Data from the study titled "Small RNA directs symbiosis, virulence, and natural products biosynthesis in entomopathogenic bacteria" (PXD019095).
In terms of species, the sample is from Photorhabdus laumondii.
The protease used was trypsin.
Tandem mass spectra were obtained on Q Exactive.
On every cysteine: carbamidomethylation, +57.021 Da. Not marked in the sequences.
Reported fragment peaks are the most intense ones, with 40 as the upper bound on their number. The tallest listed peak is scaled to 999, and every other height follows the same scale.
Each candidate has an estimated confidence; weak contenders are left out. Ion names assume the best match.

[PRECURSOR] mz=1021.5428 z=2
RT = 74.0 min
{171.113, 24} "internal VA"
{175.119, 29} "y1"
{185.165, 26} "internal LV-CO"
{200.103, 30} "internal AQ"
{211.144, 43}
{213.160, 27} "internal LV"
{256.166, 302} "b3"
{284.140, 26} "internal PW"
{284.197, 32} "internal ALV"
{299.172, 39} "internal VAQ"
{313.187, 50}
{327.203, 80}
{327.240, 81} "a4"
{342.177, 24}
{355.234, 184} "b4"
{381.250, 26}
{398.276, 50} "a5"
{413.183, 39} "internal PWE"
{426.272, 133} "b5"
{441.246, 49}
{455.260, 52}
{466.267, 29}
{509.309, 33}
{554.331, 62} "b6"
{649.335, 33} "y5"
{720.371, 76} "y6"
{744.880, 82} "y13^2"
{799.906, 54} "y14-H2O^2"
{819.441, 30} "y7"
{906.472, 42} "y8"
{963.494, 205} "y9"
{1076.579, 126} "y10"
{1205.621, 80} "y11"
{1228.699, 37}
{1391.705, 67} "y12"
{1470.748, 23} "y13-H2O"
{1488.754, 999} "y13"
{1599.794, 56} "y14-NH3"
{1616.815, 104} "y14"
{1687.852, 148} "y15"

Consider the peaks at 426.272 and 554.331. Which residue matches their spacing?
Gap of 128.059 observed, consistent with residue mass 128.059 for glutamine (Q).

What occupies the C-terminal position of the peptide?
R, that is, arginine.

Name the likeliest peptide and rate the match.
AALVAQPWELGSVATMLER
Probability correct: 0.99

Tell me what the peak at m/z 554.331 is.
The signal at m/z 554.331 is annotated b6: the first 6 residues (AALVAQ), charge 1+.